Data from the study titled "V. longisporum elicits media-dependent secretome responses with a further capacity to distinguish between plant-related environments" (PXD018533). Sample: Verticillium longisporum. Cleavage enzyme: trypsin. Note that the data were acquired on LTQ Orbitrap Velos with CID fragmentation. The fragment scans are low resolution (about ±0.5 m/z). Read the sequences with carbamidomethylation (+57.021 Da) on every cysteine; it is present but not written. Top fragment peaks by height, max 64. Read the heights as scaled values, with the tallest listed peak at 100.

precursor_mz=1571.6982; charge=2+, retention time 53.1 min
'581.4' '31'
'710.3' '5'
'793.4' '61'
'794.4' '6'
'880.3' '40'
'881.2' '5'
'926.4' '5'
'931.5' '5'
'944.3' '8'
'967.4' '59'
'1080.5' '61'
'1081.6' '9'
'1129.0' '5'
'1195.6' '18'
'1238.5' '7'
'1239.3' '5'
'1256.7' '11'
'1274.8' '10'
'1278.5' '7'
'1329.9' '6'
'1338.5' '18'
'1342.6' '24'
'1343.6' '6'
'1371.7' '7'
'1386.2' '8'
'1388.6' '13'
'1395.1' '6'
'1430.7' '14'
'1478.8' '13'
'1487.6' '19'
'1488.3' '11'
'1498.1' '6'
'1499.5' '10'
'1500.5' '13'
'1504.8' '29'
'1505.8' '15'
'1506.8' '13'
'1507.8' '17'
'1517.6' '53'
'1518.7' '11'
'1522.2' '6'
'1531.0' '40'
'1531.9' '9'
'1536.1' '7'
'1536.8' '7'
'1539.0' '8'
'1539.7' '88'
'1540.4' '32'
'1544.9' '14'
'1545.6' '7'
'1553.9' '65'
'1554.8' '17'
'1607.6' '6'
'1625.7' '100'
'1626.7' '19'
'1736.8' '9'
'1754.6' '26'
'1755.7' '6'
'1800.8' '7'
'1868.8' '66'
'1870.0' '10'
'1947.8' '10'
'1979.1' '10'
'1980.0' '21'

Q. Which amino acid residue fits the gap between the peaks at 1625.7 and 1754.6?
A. The distance between the peaks is 128.9, which fits the residue mass of glutamate (E), 129.0.

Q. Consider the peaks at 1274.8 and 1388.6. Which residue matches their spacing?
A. Observed 113.8, residue mass 114.0, matched to asparagine (N).

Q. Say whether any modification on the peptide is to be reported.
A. Yes, record oxidation on M18.

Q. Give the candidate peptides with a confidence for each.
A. APNAIGWSFTTQNEGPEM(ox)DISSPDFVCR
Confidence in the match: near certain, 98%
Lower-ranked matches: -

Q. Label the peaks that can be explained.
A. 581.4 is y4, 710.3 is b7, 793.4 is y6, 794.4 is y6 13C, 880.3 is y7, 881.2 is y7 13C, 926.4 is b9-H2O, 944.3 is b9, 967.4 is y8, 1080.5 is y9, 1081.6 is y9 13C, 1195.6 is y10, 1256.7 is b12-H2O, 1274.8 is b12, 1338.5 is y23 2+, 1342.6 is y11, 1343.6 is y11 13C, 1371.7 is b13-NH3, 1386.2 is y24-H2O 2+, 1388.6 is b13, 1395.1 is y24 2+, 1430.7 is y25 2+, 1478.8 is y26-H2O 2+, 1487.6 is y26 2+, 1517.6 is b14, 1518.7 is b14 13C, 1536.1 is y27 2+, 1607.6 is y14-H2O, 1625.7 is y14, 1626.7 is y14 13C, 1754.6 is y15, 1755.7 is y15 13C, 1800.8 is b17, 1868.8 is y16, 1947.8 is b18

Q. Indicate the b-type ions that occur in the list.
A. b7, b9, b12, b13, b14, b17 and b18.